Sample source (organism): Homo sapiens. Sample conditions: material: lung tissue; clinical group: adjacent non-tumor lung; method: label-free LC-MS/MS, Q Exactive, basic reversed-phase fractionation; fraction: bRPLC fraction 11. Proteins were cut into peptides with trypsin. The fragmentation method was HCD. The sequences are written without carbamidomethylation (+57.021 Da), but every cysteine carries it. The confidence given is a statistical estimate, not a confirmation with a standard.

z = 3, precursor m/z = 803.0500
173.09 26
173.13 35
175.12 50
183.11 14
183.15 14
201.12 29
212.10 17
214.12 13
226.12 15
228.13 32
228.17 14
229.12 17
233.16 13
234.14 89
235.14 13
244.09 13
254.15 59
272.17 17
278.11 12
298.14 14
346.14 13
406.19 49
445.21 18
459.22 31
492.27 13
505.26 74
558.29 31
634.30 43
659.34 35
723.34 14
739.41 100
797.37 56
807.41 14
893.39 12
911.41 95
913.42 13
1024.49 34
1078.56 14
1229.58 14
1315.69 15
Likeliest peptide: ATVECVKDQFGFINYEVGDSK as its M+1 isotope
Conf.: probable
PTMs: only the fixed ones; Intensity explained: 59%; Bond coverage: 8 of 20; Precursor neutral mass: 2406.128 Da (M+1 peak); Stretches of unproven order: A1-T2, V3-F12, G18-D19, S20-K21
Peak annotations:
b2: 173.09
internal-TV-CO: 173.13
internal-TV-H2O: 183.11
internal-TV: 201.12
internal-IN: 228.13
internal-VK: 228.17
internal-VE: 229.12
y2: 234.14
internal-DQ: 244.09
b3-H2O: 254.15
internal-NY: 278.11
y4: 406.19
y5: 505.26
y6: 634.30
y7: 797.37
y8-H2O: 893.39
y8: 911.41
y9: 1024.49